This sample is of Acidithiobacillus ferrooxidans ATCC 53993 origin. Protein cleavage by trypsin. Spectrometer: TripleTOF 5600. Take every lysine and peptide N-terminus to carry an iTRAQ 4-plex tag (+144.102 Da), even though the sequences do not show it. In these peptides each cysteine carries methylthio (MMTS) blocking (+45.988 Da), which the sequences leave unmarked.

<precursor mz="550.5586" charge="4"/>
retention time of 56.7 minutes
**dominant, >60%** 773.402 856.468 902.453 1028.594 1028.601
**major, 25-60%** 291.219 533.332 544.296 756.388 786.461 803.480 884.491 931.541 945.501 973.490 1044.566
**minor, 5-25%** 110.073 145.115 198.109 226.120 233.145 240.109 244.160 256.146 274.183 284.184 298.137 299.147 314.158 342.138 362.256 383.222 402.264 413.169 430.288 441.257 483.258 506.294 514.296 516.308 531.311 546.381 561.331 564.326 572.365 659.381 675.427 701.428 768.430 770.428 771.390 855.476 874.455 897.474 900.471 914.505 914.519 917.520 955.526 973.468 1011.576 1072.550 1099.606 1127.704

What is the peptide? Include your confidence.
RPYPDEAVVPQQEVRK
Chance of being right: 99%

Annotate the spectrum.
291.219 = y1; 546.381 = y3; 675.427 = y4; 803.480 = y5; 931.541 = y6; 1028.594 = y7; 564.326 = y8 2+; 561.331 = b3; 773.402 = b5; 902.453 = b6; 973.490 = b7; 1072.550 = b8; 430.288 = y2-NH3; 786.461 = y5-NH3; 914.519 = y6-NH3; 1011.576 = y7-NH3; 506.294 = y7-NH3 2+; 544.296 = b3-NH3; 756.388 = b5-NH3; 533.332 = a3; 874.455 = a6; 226.120 = int. PQ; 413.169 = int. PDEA

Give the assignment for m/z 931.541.
m/z 931.541 = y6; the last 6 residues (QQEVRK), charge 1+.